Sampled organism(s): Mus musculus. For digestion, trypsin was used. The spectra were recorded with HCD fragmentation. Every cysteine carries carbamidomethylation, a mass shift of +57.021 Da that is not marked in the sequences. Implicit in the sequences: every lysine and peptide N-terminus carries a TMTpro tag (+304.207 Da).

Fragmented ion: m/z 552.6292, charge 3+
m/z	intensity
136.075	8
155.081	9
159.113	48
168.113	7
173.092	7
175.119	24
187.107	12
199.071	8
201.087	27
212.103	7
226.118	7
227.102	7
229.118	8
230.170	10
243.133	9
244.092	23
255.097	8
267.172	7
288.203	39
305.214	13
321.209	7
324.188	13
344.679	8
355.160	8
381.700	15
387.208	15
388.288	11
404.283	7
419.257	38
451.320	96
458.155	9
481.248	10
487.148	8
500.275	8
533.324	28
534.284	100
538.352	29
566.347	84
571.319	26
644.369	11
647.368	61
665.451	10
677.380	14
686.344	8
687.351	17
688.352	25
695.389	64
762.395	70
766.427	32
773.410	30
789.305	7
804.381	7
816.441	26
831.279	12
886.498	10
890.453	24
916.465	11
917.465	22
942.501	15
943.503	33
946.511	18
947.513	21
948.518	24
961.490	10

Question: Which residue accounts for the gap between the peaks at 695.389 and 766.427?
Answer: A difference of 71.038 is observed; it matches alanine (A), residue mass 71.037.

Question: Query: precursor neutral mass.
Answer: 1654.866 Da; that is (m/z − 1.00728) times 3.

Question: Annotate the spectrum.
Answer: {"y(1) +K": 451.320, "y(2) +D": 566.347, "y(3) +E": 695.389, "y(4) +A": 766.427, "b(1) +N": 419.257, "b(2) +D": 534.284, "b(3) +L": 647.368, "b(4) +D": 762.395, "b(5) +Q": 890.453, "b(6) +A": 961.490, "y(3)-H2O": 677.380, "internal-AE-CO": 173.092, "internal-AE": 201.087, "internal-DL": 229.118, "internal-DQ": 244.092, "cleaved tag": 305.214}

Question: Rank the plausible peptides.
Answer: NDLDQAEDK
Chance of being right: 0.99
Other possibilities: none found

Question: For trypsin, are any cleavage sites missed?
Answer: No missed sites.

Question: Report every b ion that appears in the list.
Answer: b1, b2, b3, b4, b5 and b6.